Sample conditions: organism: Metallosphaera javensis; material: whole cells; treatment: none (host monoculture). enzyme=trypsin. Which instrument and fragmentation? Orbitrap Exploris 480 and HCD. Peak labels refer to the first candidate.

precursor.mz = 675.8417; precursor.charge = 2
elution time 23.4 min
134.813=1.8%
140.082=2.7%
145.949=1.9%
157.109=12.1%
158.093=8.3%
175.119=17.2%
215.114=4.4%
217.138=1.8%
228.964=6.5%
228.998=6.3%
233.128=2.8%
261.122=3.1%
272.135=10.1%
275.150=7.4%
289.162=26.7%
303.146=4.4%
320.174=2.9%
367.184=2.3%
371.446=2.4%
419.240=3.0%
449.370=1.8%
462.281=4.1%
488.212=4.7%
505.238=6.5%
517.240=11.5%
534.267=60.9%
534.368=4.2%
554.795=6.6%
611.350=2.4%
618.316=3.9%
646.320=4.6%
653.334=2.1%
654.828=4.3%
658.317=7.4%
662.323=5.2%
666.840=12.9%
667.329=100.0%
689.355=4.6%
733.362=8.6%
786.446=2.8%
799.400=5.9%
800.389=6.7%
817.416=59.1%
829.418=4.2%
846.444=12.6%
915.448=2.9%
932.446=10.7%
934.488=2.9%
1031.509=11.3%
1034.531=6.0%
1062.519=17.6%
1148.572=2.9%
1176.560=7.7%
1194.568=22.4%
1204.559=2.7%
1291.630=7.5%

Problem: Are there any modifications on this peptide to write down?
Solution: No, none.

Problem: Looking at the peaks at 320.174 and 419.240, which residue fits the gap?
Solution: The spacing of 99.066 matches valine (V), whose residue mass is 99.068.

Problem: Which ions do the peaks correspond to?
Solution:
- 175.119: y1
- 289.162: y3
- 505.238: y5
- 618.316: y6
- 689.355: y7
- 817.416: y8
- 932.446: y9
- 1031.509: y10
- 1194.568: y11
- 320.174: b2
- 419.240: b3
- 534.267: b4
- 662.323: b5
- 733.362: b6
- 367.184: b6(2+)
- 846.444: b7
- 1062.519: b9
- 1176.560: b11
- 157.109: y1-H2O
- 158.093: y1-NH3
- 215.114: y2-NH3
- 272.135: y3-NH3
- 488.212: y5-NH3
- 799.400: y8-H2O
- 800.389: y8-NH3
- 303.146: b2-NH3
- 517.240: b4-NH3
- 829.418: b7-NH3
- 1034.531: a9
- 1148.572: a11
- 666.840: parent-H2O(2+)
- 667.329: parent-NH3(2+)

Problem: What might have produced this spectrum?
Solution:
#1 RYVDQAISEGGR (0.99)